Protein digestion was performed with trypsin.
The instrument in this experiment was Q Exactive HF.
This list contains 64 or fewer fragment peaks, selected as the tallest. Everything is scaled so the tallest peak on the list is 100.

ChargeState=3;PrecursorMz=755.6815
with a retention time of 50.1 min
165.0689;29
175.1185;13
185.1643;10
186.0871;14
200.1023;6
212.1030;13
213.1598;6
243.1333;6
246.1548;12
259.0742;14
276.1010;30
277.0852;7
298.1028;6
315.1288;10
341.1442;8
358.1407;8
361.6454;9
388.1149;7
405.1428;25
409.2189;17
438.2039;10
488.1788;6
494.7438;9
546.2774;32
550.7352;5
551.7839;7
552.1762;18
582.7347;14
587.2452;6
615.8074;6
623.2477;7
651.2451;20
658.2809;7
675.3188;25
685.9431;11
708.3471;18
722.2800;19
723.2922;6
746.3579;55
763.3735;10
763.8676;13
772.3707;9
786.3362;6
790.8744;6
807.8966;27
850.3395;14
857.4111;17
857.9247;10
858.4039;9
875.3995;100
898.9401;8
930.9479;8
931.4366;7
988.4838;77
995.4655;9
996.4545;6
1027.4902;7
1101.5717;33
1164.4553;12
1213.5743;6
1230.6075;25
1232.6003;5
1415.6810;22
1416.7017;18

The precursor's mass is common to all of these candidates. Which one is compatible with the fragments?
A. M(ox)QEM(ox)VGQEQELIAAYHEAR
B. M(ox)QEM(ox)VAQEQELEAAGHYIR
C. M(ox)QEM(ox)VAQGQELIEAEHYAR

Answer: C
Matched b and y ions by option: 11 for A, 13 for B and 26 for C.

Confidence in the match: secure
Fragment assignments: 175.1185 y1 | 186.0871 internal QG | 200.1023 internal AQ | 212.1030 b2-CH4SO | 243.1333 internal EL | 246.1548 y2 | 259.0742 b2-NH3 | 276.1010 b2 | 277.0852 internal EM(ox) | 315.1288 internal GQE | 341.1442 b3-CH4SO | 388.1149 b3-NH3 | 405.1428 b3 | 409.2189 y3 | 438.2039 y7²⁺ | 488.1788 b4-CH4SO | 494.7438 y8²⁺ | 546.2774 y4 | 552.1762 b4 | 587.2452 b5-CH4SO | 615.8074 y10²⁺ | 623.2477 a5 | 651.2451 b5 | 658.2809 b6-CH4SO | 675.3188 y5 | 708.3471 y12²⁺ | 722.2800 b6 | 746.3579 y6 | 763.3735 y13-H2O²⁺ | 763.8676 y13-NH3²⁺ | 772.3707 y13²⁺ | 807.8966 y14²⁺ | 850.3395 b7 | 875.3995 y7 | 930.9479 y16²⁺ | 988.4838 y8 | 995.4655 y17²⁺ | 1101.5717 y9 | 1164.4553 b10 | 1213.5743 y10-NH3 | 1230.6075 y10 | 1415.6810 y12